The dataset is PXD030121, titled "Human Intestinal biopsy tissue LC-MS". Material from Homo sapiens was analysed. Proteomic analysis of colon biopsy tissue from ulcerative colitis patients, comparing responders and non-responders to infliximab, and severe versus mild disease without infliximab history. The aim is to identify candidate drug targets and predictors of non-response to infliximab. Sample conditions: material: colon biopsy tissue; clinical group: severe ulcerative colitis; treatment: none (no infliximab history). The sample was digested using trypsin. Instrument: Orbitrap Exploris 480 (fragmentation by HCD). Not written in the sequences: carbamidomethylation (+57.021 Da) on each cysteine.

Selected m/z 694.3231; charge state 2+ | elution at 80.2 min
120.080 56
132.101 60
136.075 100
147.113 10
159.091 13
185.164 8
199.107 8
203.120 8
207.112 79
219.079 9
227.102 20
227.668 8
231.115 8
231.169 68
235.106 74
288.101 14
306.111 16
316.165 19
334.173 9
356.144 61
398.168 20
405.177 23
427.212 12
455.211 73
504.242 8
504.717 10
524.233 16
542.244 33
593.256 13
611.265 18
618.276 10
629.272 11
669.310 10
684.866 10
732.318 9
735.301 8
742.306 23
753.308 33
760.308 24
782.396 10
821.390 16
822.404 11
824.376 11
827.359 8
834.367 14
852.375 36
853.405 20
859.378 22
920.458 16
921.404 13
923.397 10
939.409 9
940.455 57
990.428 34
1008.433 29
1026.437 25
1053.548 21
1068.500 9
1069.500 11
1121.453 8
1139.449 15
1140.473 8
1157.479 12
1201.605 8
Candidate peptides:
1. SFYPEEVSSMVL (very strong)
Elemental formula: C63H94N12O21S | Monoisotopic mass: 1386.6377 Da | Precursor error: -4.4 ppm | Explained intensity: 64% | Bond coverage: 8 of 11 | Protein match: Heat shock cognate 71 kDa protein (HSPA8, P11142) | Measured neutral mass: 1386.632 Da | Termini: one end was not made by the enzyme | Order not fixed by the main ion series: S1-F2, P4-E6
Annotation: imm(F) (120.080), y(1) (132.101), imm(Y) (136.075), internal PE-CO (199.107), internal MV-CO (203.120), a(2) (207.112), internal SM (219.079), internal PE (227.102), internal MV (231.115), y(2) (231.169), b(2) (235.106), internal SSM-H2O (288.101), internal SSM (306.111), internal PEE (356.144), b(3) (398.168), internal VSSM (405.177), internal PEEV (455.211), internal PEEVS (542.244), internal PEEVSS (629.272), b(6)-H2O (735.301), b(6) (753.308), a(7) (824.376), b(7)-H2O (834.367), b(7) (852.375), b(8)-H2O (921.404), b(8) (939.409), b(9)-H2O (1008.433), b(9) (1026.437), b(10) (1157.479)